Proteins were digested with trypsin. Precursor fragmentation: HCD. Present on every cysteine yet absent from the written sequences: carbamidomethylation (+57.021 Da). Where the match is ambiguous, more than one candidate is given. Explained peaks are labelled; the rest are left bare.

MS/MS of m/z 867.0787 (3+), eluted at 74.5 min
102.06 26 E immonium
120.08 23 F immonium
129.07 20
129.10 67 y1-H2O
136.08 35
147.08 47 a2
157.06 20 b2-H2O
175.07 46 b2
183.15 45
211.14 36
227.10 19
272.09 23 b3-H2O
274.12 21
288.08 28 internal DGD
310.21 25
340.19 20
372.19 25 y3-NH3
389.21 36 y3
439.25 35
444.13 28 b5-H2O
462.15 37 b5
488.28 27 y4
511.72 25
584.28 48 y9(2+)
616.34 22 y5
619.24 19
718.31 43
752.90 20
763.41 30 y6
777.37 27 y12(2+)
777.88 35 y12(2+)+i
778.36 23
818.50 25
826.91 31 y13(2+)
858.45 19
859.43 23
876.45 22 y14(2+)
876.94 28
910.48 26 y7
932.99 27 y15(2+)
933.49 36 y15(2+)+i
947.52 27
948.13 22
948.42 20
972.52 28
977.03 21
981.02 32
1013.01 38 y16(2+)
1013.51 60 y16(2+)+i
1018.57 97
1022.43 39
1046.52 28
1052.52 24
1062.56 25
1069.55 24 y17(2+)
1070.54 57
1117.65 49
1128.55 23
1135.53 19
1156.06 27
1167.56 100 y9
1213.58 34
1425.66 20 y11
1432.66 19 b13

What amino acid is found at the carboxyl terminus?
Lysine, written K.

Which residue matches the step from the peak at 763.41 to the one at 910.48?
The difference is 147.07, which corresponds to phenylalanine (F), residue mass 147.07.

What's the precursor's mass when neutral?
M = (m/z − 1.00728) × 3 = 2598.214 Da.

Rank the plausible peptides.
{"SSDGDLCLVVKEEPCFFQVNQK": "99%"}